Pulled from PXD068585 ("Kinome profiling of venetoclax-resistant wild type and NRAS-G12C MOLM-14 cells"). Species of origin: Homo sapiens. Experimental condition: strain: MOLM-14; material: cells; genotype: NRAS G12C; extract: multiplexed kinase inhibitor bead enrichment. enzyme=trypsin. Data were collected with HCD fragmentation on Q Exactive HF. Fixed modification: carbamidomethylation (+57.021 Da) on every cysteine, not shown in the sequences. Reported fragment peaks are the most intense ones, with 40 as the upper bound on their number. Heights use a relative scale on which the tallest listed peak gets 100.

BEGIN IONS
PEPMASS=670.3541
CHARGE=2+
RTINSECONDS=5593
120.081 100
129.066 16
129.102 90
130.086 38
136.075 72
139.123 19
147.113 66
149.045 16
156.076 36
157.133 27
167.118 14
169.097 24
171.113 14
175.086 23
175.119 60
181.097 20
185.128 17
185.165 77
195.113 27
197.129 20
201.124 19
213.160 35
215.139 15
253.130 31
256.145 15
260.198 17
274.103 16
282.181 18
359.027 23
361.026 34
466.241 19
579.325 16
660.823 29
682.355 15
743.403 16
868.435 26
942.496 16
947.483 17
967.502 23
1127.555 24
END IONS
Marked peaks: 156.076 = y1, 253.130 = y2, 466.241 = y4, 579.325 = y5, 1127.555 = y10, 213.160 = b2, 282.181 = b3-H2O, 185.165 = a2, 274.103 = internal-SGE, 120.081 = Imm-F
Best candidate: VLSGEFQIVNPH, probability 80%; else something unlisted, probability 20%